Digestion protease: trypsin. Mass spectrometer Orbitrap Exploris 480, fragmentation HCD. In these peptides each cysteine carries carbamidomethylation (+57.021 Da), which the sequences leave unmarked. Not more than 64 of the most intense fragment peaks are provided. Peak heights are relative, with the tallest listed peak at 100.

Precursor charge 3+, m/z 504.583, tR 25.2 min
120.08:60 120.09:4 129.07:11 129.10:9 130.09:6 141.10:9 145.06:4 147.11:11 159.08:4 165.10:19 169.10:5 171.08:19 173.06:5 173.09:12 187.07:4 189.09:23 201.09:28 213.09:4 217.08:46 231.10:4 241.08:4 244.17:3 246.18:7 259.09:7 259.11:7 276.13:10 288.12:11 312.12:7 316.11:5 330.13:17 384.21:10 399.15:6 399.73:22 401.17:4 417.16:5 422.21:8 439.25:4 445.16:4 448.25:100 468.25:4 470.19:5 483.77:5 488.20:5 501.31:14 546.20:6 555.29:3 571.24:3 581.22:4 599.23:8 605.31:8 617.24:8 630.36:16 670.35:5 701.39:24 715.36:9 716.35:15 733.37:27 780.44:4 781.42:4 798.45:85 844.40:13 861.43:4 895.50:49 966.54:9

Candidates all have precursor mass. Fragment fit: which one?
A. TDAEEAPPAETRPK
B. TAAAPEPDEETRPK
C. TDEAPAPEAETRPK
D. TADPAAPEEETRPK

A
For the b and y ions, the match counts are 16 for A, 5 for B, 7 for C and 6 for D.

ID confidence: 0.99
Labelled peaks: 147.11 y1 | 244.17 y2 | 501.31 y4 | 630.36 y5 | 701.39 y6 | 798.45 y7 | 399.73 y7++ | 895.50 y8 | 448.25 y8++ | 966.54 y9 | 483.77 y9++ | 217.08 b2 | 288.12 b3 | 417.16 b4 | 546.20 b5 | 617.24 b6 | 129.10 y1-H2O | 130.09 y1-NH3 | 780.44 y7-H2O | 781.42 y7-NH3 | 439.25 y8-H2O++ | 399.15 b4-H2O | 599.23 b6-H2O | 189.09 a2 | 141.10 internal AP-CO | 159.08 internal DA-CO | 169.10 internal AP | 173.09 internal AE-CO | 187.07 internal DA | 201.09 internal AE | 213.09 internal ET-H2O | 231.10 internal ET | 241.08 internal EE-H2O | 259.09 internal EE | 312.12 internal AEE-H2O | 316.11 internal DAE | 330.13 internal AEE | 401.17 internal AEEA | 445.16 internal DAEE | 555.29 internal PAETR